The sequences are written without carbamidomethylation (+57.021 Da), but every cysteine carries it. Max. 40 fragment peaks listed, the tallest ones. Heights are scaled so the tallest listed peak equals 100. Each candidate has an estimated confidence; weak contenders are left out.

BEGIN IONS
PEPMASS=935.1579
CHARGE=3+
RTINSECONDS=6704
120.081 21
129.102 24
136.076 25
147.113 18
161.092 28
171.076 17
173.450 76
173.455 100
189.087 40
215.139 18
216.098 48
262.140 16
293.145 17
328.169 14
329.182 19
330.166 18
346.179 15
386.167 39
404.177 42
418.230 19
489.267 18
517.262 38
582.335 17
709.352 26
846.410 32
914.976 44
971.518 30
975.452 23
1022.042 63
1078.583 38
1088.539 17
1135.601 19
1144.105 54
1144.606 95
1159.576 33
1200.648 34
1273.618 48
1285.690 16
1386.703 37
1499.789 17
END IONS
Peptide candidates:
#1 TSSQIMLTLSELLLNALEHGSFGVDK, confident
Modified residues: none; Calculated monoisotopic mass: 2802.4473 Da; Precursor error: +1.6 ppm; Matched intensity: 81%; Cleavages seen: 18 of 25; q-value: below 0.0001; Measured neutral mass: 2802.452 Da
Identified fragments: immonium F (120.08), y1-H2O (129.10), y1 (147.11), a2 (161.09), b2-H2O (171.08), b2 (189.09), int(LT) (215.14), int(SQ) (216.10), y2 (262.14), int(MLT-H2O) (328.17), int(SQI) (329.18), int(LSE) (330.17), int(MLT) (346.18), b4-H2O (386.17), b4 (404.18), y4 (418.23), a5 (489.27), b5 (517.26), y7 (709.35), y8 (846.41), y17++ (914.98), y18++ (971.52), y9 (975.45), y19++ (1022.04), y20++ (1078.58), y10 (1088.54), y21-NH3++ (1135.60), y21++ (1144.11), y21++ 13C (1144.61), y11 (1159.58), y22++ (1200.65), y12 (1273.62), y13 (1386.70), y14 (1499.79)

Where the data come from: Species listed for the study: Sulfurospirillum multivorans and Sulfurospirillum cavolei NBRC 109482. Sample conditions: material: cells; extract: crude extract, short SDS gel cleanup. Digestion protease: trypsin. Spectra from Orbitrap Fusion, fragmentation method HCD.